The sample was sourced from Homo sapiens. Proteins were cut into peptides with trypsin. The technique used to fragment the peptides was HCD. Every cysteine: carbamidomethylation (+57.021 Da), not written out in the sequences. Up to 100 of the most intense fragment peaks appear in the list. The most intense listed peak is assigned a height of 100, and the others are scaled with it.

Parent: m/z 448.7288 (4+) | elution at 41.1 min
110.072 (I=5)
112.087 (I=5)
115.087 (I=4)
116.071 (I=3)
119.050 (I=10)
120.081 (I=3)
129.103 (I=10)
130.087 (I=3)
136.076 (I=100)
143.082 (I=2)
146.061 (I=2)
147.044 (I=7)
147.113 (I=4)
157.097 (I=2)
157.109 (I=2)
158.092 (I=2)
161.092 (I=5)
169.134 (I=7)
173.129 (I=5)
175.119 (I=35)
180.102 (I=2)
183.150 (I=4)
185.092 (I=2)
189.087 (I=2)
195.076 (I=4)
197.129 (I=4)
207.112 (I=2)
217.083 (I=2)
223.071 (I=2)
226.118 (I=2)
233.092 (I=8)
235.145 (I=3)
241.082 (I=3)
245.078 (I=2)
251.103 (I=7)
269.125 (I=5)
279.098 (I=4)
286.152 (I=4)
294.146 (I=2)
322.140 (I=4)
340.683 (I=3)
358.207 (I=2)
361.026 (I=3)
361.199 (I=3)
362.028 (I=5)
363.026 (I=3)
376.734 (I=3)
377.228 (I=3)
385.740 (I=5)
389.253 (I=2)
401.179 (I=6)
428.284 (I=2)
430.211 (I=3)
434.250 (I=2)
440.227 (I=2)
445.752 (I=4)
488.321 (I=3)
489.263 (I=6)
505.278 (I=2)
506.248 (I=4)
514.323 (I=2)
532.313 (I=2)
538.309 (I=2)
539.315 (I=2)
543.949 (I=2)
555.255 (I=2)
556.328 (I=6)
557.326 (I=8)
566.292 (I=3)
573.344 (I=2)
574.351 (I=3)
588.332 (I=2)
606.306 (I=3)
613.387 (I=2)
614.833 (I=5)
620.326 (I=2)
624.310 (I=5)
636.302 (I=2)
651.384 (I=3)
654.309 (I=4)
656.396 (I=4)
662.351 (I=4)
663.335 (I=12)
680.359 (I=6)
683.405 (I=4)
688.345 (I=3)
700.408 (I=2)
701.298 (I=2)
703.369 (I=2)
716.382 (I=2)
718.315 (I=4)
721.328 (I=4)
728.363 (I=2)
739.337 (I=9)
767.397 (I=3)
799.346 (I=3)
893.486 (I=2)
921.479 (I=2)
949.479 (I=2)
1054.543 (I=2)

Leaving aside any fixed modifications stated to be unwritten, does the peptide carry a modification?
No modification to report.

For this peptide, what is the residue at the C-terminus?
Residue: arginine (R).

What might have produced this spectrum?
YDERPGPSPLPHRDR - firm

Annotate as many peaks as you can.
- 110.072: imm. H
- 112.087: imm. R-NH3
- 136.076: imm. Y
- 157.097: PS-CO internal
- 157.109: y1-H2O
- 158.092: y1-NH3
- 175.119: y1
- 185.092: PS internal
- 217.083: DE-CO internal
- 245.078: DE internal
- 251.103: a2
- 279.098: b2
- 286.152: ER internal
- 340.683: y5++
- 401.179: DER internal
- 440.227: ERPG internal
- 445.752: y7++
- 489.263: y8++
- 506.248: PHRD internal
- 614.833: y11++
- 662.351: y5-H2O
- 663.335: y5-NH3
- 680.359: y5
- 716.382: PLPHRD internal
- 718.315: b6

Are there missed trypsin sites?
Yes: after R13 (1 in all).

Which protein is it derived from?
U1 small nuclear ribonucleoprotein 70 kDa (SNRNP70, P08621), residues 219 to 233.

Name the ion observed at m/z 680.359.
m/z: 680.359 | Ion: y5 | Description: the last 5 residues (PHRDR), charge 1+

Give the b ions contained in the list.
b2 and b6.